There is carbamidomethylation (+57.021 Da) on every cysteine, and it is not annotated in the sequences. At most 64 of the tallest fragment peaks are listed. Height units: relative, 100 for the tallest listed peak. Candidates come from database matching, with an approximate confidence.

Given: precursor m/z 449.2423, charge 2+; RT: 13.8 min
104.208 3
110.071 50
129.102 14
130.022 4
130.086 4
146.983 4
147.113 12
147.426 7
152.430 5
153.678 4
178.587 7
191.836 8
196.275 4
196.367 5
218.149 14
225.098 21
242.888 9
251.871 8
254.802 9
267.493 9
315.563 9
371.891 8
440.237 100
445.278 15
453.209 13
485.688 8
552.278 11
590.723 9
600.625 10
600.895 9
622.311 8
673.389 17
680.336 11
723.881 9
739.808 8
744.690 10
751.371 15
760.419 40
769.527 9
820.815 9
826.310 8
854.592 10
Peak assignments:
- immonium H, 110.071
- y1-18, 129.102
- y1-17, 130.086
- y1, 147.113
- y2, 218.149
- b2, 225.098
- precursor-18^2, 440.237
- y4, 445.278
- b4, 453.209
- b5, 552.278
- y6, 673.389
- b6, 680.336
- b7, 751.371
- y7, 760.419
Best candidate: HSLDVQAK (near certain, 99%)
Modified residues: none
Calculated monoisotopic mass: 896.4716 Da
Precursor error: -1.7 ppm
Share of listed intensity explained: 61%
Bonds covered: 6 of 7
Order not fixed by the main ion series: L3-D4

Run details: Conditions of this sample: run type: standard. Precursor fragmentation: HCD. Origin: chemical peptide synthesis.